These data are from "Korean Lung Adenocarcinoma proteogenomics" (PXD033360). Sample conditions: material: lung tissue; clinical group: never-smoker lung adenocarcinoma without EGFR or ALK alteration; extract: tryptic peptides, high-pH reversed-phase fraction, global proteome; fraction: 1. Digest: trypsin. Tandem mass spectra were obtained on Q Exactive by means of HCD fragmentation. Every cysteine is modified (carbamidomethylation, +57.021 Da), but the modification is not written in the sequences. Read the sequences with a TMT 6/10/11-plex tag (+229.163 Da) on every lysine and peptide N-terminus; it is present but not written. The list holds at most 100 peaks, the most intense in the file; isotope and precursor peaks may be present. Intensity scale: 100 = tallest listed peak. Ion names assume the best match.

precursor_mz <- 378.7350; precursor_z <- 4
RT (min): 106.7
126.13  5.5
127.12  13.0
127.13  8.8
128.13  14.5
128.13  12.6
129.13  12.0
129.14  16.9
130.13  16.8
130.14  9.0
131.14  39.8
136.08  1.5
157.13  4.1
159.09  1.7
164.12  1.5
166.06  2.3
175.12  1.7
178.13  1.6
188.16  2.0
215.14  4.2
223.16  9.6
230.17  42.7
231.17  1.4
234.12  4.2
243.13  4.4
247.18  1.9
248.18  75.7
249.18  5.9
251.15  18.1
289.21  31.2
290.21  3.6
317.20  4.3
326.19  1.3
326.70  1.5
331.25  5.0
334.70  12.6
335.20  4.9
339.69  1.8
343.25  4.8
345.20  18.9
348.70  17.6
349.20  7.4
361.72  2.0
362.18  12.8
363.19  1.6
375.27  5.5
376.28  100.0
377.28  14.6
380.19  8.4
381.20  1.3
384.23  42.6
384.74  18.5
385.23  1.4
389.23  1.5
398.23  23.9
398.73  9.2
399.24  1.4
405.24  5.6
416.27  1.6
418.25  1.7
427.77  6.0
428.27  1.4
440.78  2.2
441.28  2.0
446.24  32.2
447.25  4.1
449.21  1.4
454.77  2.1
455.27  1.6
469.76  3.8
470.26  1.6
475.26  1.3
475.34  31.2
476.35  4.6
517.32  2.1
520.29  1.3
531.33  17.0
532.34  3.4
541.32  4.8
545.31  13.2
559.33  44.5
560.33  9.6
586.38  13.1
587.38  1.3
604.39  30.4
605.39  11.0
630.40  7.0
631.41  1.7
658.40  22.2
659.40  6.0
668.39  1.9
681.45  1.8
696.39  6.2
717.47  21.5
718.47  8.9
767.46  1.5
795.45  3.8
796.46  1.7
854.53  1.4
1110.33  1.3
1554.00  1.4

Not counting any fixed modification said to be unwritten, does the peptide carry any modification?
No modifications to list.

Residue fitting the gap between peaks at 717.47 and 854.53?
A difference of 137.06 is observed; it matches histidine (H), residue mass 137.06.

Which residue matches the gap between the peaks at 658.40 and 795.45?
The residue matching the gap of 137.05 is histidine (H), residue mass 137.06.

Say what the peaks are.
{"376.28": "y1", "230.17": "whole tag", "131.14": "reporter", "475.34": "y2", "604.39": "y3", "398.23": "b5^2+", "658.40": "b4", "717.47": "y4", "129.14": "reporter", "130.13": "reporter", "377.28": "y1 13C", "128.13": "reporter", "545.31": "b3", "586.38": "y3-H2O", "127.12": "reporter", "362.18": "int ELH-H2O", "128.13": "reporter", "129.13": "reporter", "605.39": "y3 13C", "398.73": "b5^2+ 13C", "130.14": "reporter", "718.47": "y4 13C", "127.13": "reporter", "380.19": "int ELH", "630.40": "a4", "427.77": "y5^2+", "659.40": "b4 13C", "126.13": "reporter", "476.35": "y2 13C", "795.45": "b5", "454.77": "b6^2+", "517.32": "a3", "796.46": "b5 13C", "631.41": "a4 13C", "416.27": "b2", "455.27": "b6^2+ 13C", "363.19": "int ELH-H2O 13C", "389.23": "b5-H2O^2+", "767.46": "a5", "428.27": "y5^2+ 13C", "399.24": "b5^2+ 13C2", "231.17": "whole tag 13C", "854.53": "y5", "587.38": "y3-H2O 13C", "381.20": "int ELH 13C"}

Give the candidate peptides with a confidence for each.
VSELHLEVK - very strong, 98%

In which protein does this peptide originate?
Protein kinase C and casein kinase substrate in neurons protein 2 (PACSIN2, Q9UNF0), residues 93 to 101.

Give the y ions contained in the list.
y1, y2, y3, y4 and y5.